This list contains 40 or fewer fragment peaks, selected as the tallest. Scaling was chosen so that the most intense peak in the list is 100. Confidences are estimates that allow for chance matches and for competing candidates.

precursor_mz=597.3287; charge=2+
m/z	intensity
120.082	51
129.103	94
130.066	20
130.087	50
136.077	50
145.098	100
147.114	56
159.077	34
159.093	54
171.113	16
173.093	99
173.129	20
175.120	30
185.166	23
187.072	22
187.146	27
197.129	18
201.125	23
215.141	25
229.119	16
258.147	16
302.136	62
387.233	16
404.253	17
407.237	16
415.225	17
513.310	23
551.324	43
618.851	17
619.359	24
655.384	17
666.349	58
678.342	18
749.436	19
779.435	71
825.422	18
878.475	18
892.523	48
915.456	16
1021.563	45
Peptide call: TAELIDFKEK
Probability correct: 0.99
Other possibilities: none close
Molecular formula: C54H88N12O18
Theoretical neutral mass: 1192.6340 Da
Mass error: +7.4 ppm
Matched intensity: 62%
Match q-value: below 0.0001
Measured neutral mass: 1192.643 Da
Peak labels:
120.082	51	Imm-F
129.103	94	y1-H2O
130.066	20	none
130.087	50	y1-NH3
136.077	50	none
145.098	100	a2
147.114	56	y1
159.077	34	none
159.093	54	none
171.113	16	none
173.093	99	b2
173.129	20	none
175.120	30	none
185.166	23	none
187.072	22	none
187.146	27	none
197.129	18	none
201.125	23	ID-CO internal
215.141	25	none
229.119	16	ID internal
258.147	16	y2-H2O
302.136	62	b3
387.233	16	none
404.253	17	y3
407.237	16	none
415.225	17	b4
513.310	23	none
551.324	43	y4
618.851	17	none
619.359	24	none
655.384	17	none
666.349	58	y5
678.342	18	none
749.436	19	none
779.435	71	y6
825.422	18	none
878.475	18	none
892.523	48	y7
915.456	16	none
1021.563	45	y8

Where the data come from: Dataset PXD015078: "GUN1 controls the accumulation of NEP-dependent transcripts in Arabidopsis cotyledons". Organism of origin: Arabidopsis thaliana. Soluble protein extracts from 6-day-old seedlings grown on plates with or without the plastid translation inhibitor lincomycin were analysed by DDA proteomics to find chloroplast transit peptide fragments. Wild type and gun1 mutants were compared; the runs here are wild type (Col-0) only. Experimental condition: strain: Col-0; genotype: wild type; material: seedlings (cotyledons); treatment: lincomycin; time: 6 days after sowing; extract: soluble protein fraction. enzyme=trypsin. The mass spectrometer was Q Exactive.